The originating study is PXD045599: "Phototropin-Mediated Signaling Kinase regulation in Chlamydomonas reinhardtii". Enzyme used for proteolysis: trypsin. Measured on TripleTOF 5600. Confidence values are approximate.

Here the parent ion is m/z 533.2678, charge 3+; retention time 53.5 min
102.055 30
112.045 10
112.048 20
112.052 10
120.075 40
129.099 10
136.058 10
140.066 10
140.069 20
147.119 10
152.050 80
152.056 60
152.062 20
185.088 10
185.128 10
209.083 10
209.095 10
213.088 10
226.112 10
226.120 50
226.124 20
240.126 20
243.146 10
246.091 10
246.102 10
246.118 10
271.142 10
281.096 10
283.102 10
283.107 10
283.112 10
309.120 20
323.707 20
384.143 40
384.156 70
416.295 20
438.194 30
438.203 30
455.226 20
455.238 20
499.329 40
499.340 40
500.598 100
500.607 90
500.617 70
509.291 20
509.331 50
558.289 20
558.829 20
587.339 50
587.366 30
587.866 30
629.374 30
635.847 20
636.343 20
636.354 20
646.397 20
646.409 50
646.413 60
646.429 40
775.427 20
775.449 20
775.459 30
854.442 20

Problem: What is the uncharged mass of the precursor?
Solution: With 1.00728 as the proton mass, (m/z − 1.00728) × 3 = 1596.782 Da.

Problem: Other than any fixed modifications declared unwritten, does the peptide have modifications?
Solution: Yes. The peptide carries the following: cyclisation to pyroglutamate on the N-terminus and phosphorylation on T10.

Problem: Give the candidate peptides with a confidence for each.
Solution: (-17.03)-QTNGVNKEFT(+79.97)LRK
Confidence: 0.99

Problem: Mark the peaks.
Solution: 102.055 imm(E) | 213.088 b2 | 271.142 NGV internal | 309.120 b3-H2O | 323.707 y5-H3PO4(2+) | 384.156 b4 | 416.295 y3 | 499.340 y4-H3PO4 | 500.607 precursor-H3PO4(3+) | 509.291 y8-H3PO4(2+) | 558.289 y8(2+) | 558.829 y9-H3PO4(2+) | 587.339 y10-H3PO4(2+) | 646.409 y5-H3PO4 | 775.449 y6-H3PO4

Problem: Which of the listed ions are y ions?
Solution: y3 and y8.

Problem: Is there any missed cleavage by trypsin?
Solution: No cut occurred after K7 and R12, so the count is 2.

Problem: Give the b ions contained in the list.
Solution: b2 and b4.